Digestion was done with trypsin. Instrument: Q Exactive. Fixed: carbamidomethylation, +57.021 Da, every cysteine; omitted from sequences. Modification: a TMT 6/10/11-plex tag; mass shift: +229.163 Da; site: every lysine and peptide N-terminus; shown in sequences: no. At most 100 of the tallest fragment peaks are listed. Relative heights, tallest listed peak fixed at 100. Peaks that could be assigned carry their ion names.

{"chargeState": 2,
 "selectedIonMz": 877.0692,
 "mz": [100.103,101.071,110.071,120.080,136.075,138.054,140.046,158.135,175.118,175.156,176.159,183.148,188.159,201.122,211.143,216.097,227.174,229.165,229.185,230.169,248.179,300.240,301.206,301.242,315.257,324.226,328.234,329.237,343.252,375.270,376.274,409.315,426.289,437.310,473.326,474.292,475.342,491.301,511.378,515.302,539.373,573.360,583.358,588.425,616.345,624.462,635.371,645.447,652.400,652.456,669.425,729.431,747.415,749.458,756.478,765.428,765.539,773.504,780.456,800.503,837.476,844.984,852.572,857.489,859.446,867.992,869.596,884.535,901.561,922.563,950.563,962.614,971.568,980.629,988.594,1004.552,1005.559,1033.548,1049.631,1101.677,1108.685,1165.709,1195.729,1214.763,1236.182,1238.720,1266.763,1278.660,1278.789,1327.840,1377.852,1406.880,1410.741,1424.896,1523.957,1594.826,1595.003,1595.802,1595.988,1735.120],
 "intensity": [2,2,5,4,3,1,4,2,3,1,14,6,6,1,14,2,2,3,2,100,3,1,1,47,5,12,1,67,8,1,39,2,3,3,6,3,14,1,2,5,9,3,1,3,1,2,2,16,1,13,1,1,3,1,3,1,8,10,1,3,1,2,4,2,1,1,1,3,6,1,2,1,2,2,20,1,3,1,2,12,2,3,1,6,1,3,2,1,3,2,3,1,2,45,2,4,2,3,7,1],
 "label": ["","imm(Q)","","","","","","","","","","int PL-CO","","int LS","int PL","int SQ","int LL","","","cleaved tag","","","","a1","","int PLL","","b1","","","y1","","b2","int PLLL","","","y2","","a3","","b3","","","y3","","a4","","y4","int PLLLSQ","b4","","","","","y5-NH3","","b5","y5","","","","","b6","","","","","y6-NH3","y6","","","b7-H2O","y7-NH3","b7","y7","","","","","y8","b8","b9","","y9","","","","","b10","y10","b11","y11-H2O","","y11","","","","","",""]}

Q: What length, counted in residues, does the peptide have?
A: 12 amino acid residues.

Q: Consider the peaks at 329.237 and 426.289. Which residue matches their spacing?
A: For a gap of 97.052, the match is proline (P), with residue mass 97.053.

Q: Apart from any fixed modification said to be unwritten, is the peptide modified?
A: No modification to report.

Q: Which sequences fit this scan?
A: VPLLLSQQGLVK (prob. 99%)

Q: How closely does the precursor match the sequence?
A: The calculated m/z equals 877.0712; accordingly, the error equals -2.3 ppm.